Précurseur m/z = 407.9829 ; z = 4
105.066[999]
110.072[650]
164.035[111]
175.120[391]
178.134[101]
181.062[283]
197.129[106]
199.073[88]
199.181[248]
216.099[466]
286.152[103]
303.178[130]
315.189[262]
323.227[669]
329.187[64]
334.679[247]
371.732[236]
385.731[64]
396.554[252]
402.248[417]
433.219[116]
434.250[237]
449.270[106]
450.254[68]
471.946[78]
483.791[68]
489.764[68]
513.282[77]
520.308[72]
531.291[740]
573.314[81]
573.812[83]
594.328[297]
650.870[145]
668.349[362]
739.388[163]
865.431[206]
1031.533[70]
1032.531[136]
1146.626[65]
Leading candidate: [TMTpro]-SQLLGSAHEVQR
Confidence: 0.99
Mods: a TMTpro tag on the N-terminus | Theoretical neutral mass: 1627.8967 Da | Error: +3.6 ppm | Explained intensity: 46% | Bonds covered: 7 of 11 | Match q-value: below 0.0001 | From protein: Spectrin alpha chain, non-erythrocytic 1 (Sptan1, P16546) | Residues: 1226-1237 | Precursor neutral mass: 1627.902 Da | Order not shown by the fragments: S1-Q2, L3-S6
Explained peaks: 531.291 = y4, 110.072 = imm(H), 216.099 = int GSA, 402.248 = y3, 175.120 = y1, 668.349 = y5, 334.679 = y5 2+, 865.431 = y8-H2O, 739.388 = y6, 303.178 = y2, 433.219 = y8-H2O 2+, 286.152 = y2-NH3, 513.282 = y4-H2O, 520.308 = b2, 489.764 = y9-H2O 2+

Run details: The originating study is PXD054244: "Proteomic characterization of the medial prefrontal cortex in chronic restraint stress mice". In terms of species, the sample is from Mus musculus. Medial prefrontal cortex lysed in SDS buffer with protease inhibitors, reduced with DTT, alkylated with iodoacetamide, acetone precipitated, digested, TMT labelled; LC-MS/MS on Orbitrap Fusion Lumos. The sample: material: medial prefrontal cortex. The proteins had been digested by trypsin. The spectra were recorded on Orbitrap Fusion Lumos.